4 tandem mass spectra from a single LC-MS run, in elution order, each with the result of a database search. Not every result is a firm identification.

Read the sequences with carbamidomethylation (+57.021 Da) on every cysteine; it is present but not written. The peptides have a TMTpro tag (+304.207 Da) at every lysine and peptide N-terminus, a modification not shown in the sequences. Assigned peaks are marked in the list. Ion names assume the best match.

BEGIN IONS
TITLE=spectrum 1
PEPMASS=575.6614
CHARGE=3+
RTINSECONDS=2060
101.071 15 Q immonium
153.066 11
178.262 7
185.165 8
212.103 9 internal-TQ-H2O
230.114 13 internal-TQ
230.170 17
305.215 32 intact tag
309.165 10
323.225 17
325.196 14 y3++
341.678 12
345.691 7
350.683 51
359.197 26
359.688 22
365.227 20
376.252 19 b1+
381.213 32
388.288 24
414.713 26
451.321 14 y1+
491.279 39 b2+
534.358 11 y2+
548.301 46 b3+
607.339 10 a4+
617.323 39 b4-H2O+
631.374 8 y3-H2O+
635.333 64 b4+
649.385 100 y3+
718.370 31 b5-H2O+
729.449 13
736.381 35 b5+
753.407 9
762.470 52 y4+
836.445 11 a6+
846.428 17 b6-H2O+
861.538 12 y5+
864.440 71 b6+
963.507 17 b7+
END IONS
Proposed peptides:
1. ADGSTQVIDT[Dehydrated]K (confidence 0.65)
2. ADGSTQVID[Dehydrated]TK (confidence 0.25)
Positional isomers that this scan does not fully resolve.

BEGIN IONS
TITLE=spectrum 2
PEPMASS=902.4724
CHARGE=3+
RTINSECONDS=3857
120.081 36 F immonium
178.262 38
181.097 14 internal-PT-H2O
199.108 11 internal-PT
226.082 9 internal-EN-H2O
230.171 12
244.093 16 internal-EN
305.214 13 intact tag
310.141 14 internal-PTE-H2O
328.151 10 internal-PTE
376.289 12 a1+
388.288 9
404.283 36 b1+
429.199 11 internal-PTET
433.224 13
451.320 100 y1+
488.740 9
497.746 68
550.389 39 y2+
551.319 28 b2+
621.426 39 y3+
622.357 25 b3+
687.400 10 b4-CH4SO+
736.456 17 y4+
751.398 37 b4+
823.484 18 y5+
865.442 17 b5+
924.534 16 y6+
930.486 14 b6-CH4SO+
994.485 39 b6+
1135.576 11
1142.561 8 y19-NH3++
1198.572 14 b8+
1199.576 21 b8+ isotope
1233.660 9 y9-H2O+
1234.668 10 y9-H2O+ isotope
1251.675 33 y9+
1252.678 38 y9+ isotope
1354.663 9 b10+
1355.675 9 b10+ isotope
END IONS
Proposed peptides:
1. VM[Oxidation]AENEFGVGVPTETSDAVK selected as M+1 (confidence 0.99)

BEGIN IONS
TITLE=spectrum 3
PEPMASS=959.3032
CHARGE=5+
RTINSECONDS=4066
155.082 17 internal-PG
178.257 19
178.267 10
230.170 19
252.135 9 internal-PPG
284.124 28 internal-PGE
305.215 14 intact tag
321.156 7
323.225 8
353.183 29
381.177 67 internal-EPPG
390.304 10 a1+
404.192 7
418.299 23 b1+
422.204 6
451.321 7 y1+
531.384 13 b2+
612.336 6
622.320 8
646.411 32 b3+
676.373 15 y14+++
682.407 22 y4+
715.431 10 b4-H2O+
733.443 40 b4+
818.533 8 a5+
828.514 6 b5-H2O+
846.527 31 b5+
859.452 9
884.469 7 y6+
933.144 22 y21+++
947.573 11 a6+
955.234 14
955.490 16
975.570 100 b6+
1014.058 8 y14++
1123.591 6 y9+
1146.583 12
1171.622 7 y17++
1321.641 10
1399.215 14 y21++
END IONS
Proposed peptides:
1. LLDSLEPPGEPGPSTSIPENDTVDGREEKPAASDSSGK selected as M+1 (confidence 0.90)

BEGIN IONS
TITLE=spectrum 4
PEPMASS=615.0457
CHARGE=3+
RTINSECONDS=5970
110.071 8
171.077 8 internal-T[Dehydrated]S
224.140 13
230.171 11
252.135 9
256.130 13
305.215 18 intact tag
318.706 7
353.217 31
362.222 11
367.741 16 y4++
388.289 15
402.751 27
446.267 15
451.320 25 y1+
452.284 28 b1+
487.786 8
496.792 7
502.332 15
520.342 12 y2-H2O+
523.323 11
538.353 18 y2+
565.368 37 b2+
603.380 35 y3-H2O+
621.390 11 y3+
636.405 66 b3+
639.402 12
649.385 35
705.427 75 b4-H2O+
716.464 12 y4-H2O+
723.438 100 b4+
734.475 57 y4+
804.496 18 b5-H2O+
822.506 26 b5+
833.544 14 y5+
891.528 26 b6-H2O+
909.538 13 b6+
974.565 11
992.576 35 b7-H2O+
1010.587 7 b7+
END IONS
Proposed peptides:
1. FLASVSTVLT[Dehydrated]SK (confidence 0.40)
2. FIASVSTVLT[Dehydrated]SK (confidence 0.40)
I/L variants: identical fragment masses.

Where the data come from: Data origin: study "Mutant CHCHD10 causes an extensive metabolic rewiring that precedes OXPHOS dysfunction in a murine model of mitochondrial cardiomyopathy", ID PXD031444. This sample is of Mus musculus origin. Conditions of this sample: material: heart. Enzyme: trypsin. Acquisition details: instrument Orbitrap Fusion Lumos, fragmentation HCD.